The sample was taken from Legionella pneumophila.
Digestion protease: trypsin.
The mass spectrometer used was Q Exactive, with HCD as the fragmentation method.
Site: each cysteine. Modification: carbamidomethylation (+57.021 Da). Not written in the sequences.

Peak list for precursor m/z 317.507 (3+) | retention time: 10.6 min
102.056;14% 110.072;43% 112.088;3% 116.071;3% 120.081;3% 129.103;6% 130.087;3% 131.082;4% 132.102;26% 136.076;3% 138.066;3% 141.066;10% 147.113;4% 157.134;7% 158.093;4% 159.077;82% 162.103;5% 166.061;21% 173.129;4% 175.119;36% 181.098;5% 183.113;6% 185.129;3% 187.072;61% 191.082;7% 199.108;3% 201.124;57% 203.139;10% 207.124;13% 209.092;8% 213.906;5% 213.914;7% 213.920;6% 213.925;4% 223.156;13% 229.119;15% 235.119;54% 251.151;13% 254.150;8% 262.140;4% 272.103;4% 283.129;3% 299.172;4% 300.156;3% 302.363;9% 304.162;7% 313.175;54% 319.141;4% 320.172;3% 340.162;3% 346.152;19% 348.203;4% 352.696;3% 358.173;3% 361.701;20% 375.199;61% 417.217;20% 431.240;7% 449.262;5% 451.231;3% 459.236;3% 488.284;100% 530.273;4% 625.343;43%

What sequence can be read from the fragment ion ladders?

Neutral precursor mass: 949.499 Da, from m/z 317.507 at charge 3+.

y series (read from the C-terminus; start 19.018, water plus a proton):
y1 175.119: +156.101 = R
y2 304.162: +129.043 = E
y3 375.199: +71.037 = A
y4 488.284: +113.085 = L/I
y5 625.343: +137.059 = H
Beyond the last y ion, up to the whole peptide (MH+): 325.16 = residues not identified by this step

The steps fix [325.16 Da]HLAER, where a mass stands for residues that they leave open. L is written for L/I.

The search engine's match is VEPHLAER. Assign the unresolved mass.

Gap 325.16 -> VEP (325.164)
Calculated mass 949.498 Da; observed 949.499 Da.

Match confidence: almost certain
What each peak is:
m/z 102.056: immonium E
m/z 110.072: immonium H
m/z 112.088: immonium R-17
m/z 157.134: int(LA-28)
m/z 158.093: y(1)-17
m/z 175.119: y(1)
m/z 185.129: int(LA)
m/z 201.124: a(2)
m/z 207.124: int(PH-28)
m/z 223.156: int(HL-28)
m/z 229.119: b(2)
m/z 235.119: int(PH)
m/z 251.151: int(HL)
m/z 304.162: y(2)
m/z 313.175: y(5)^2
m/z 348.203: int(PHL)
m/z 352.696: y(6)-18^2
m/z 358.173: y(3)-17
m/z 361.701: y(6)^2
m/z 375.199: y(3)
m/z 417.217: y(7)-18^2
m/z 451.231: int(HLAE)
m/z 488.284: y(4)
m/z 625.343: y(5)